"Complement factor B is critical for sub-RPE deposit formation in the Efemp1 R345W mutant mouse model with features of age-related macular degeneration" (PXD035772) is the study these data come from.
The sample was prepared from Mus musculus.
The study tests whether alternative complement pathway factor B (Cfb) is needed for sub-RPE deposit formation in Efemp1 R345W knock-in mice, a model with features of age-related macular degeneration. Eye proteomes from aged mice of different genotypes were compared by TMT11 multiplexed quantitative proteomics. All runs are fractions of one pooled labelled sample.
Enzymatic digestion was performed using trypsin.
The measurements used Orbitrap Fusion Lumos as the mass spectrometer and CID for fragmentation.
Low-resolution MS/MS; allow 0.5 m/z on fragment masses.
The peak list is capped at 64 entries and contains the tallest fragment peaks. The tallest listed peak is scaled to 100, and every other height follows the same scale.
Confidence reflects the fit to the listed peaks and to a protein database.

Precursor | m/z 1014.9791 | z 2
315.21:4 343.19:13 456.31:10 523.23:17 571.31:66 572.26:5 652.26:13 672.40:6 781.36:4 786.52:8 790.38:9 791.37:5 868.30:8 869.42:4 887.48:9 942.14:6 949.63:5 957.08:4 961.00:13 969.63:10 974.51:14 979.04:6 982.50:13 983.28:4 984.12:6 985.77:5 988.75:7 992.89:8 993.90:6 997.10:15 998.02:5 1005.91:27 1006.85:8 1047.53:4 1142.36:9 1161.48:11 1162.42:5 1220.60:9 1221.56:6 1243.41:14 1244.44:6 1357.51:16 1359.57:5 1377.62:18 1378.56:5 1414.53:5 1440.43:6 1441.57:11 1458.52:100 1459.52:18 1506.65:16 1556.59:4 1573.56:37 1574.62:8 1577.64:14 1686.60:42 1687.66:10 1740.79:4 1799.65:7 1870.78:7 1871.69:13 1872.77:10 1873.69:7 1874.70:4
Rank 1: [TMT6plex]-IIDTNTC[Carbamidomethyl]NSEEAYGGR
Assignment confidence: 99%
Precursor error: +0.8 ppm | Cleavages seen: 13 of 15 | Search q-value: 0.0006 | Protein match: Transmembrane protease serine 11B-like protein (Tmprss11b, Q14C59) | Species: Mus musculus | Residues whose order the peaks leave open: G14-R16
Annotation: 1458.52 y13, 571.31 b3, 1686.60 y15, 1573.56 y14, 1005.91 precursor-H2O²⁺, 1459.52 y13+i, 1377.62 b10, 523.23 y5, 1506.65 b11, 1357.51 y12, 1243.41 y11, 1577.64 b12, 982.50 y9, 652.26 y6, 343.19 b1, 1441.57 y13-NH3, 1161.48 b8, 1687.66 y15+i, 456.31 b2, 887.48 b6, 1220.60 a9, 1142.36 y10, 1574.62 y14+i, 868.30 y8, 786.52 b5, 1440.43 y13-H2O, 672.40 b4, 1244.44 y11+i, 572.26 b3+i, 1162.42 b8+i, 1378.56 b10+i, 1359.57 b10-H2O, 1556.59 y14-NH3, 315.21 a1, 1047.53 b7, 1740.79 b13, 781.36 y7